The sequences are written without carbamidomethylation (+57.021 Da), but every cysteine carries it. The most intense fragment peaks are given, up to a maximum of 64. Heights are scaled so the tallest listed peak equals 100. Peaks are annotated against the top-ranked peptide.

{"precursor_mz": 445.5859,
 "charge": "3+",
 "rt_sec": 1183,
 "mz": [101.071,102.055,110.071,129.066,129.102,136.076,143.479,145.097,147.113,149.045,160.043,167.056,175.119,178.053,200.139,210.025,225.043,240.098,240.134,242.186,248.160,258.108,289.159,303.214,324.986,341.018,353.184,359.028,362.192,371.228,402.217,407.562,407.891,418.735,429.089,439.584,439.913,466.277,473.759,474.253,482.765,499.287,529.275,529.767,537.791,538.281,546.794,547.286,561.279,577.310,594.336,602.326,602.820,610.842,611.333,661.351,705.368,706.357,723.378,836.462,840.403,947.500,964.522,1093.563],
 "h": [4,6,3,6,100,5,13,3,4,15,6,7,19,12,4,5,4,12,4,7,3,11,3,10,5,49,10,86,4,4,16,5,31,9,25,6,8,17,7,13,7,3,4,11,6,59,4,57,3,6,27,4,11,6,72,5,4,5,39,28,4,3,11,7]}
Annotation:
| m/z | ion |
|---|---|
| 175.119 | y1 |
| 303.214 | y2 |
| 466.277 | y3 |
| 594.336 | y4 |
| 723.378 | y5 |
| 362.192 | y5(2+) |
| 836.462 | y6 |
| 418.735 | y6(2+) |
| 964.522 | y7 |
| 482.765 | y7(2+) |
| 1093.563 | y8 |
| 547.286 | y8(2+) |
| 611.333 | y9(2+) |
| 407.891 | y9(3+) |
| 242.186 | b2 |
| 371.228 | b3 |
| 499.287 | b4 |
| 577.310 | y4-NH3 |
| 289.159 | y4-NH3(2+) |
| 705.368 | y5-H2O |
| 706.357 | y5-NH3 |
| 353.184 | y5-H2O(2+) |
| 947.500 | y7-NH3 |
| 473.759 | y7-H2O(2+) |
| 474.253 | y7-NH3(2+) |
| 538.281 | y8-H2O(2+) |
| 602.326 | y9-H2O(2+) |
| 602.820 | y9-NH3(2+) |
| 439.584 | parent-H2O(3+) |
| 439.913 | parent-NH3(3+) |
| 258.108 | Q[+0.9840]Q internal |
| 101.071 | imm. Q |
| 102.055 | imm. E |
| 136.076 | imm. Y |
Possible identities:
- IKQ[+0.9840]QIEQYKR	99%
Mods: deamidation on Q3
Molecular formula: C59H99N17O18
Error: +0.4 ppm
Intensity explained: 55%
Cleavages seen: 9 of 9
From protein: Chromosome condensation protein dpy-27 (dpy-27, P48996)
Protein positions: 892-901
Taxon: Caenorhabditis elegans
Residues the ladder does not order: none

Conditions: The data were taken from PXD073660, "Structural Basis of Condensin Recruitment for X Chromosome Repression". Organism: Caenorhabditis elegans. The protease used was trypsin. Run on Orbitrap Ascend.